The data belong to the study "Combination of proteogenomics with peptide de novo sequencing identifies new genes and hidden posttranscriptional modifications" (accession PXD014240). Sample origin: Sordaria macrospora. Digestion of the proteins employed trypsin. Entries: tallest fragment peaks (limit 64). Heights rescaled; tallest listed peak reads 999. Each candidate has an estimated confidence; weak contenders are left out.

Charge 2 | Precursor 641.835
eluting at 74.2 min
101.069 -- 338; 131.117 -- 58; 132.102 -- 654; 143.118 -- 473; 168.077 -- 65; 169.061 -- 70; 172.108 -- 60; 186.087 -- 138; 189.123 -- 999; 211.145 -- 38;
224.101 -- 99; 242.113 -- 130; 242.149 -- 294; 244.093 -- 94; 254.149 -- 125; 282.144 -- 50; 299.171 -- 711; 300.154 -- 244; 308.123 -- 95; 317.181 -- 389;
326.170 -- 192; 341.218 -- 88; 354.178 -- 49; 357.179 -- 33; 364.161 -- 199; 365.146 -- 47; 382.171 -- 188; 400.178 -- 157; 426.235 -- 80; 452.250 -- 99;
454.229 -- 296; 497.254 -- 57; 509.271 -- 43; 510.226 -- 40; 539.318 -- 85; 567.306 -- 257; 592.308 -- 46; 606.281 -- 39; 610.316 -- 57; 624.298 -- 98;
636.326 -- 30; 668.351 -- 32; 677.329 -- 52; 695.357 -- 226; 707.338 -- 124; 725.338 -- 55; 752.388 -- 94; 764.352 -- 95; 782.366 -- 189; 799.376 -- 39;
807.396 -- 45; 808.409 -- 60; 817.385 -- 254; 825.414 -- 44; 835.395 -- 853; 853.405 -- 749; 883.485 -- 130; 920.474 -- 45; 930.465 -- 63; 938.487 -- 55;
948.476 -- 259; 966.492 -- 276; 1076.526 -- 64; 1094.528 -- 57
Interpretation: TGPGSPLDGAIQGL (confidence 99%)
Elemental formula: C55H91N15O20
Theoretical neutral mass: 1281.6565 Da
Share of listed intensity explained: 70%
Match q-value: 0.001
Protein's organism: Sordaria macrospora
Termini: one end was not made by the enzyme
Peak annotations: y1 (132.102), y2 (189.123), y3 (317.181), y9 (883.485), b5 (400.178), b7 (610.316), b8 (725.338), b9 (782.366), b10 (853.405), b11 (966.492), b12 (1094.528), y3-H2O (299.171), y3-NH3 (300.154), b5-H2O (382.171), b7-H2O (592.308), b8-H2O (707.338), b9-H2O (764.352), b10-H2O (835.395), b11-H2O (948.476), b12-H2O (1076.526), a10 (825.414), a11 (938.487), internal QG (186.087), internal PL (211.145), internal PGS-H2O (224.101), internal PGS (242.113), internal IQ (242.149), internal DGA (244.093), internal PLD (326.170), internal PGSPL (452.250), internal PLDGA (454.229)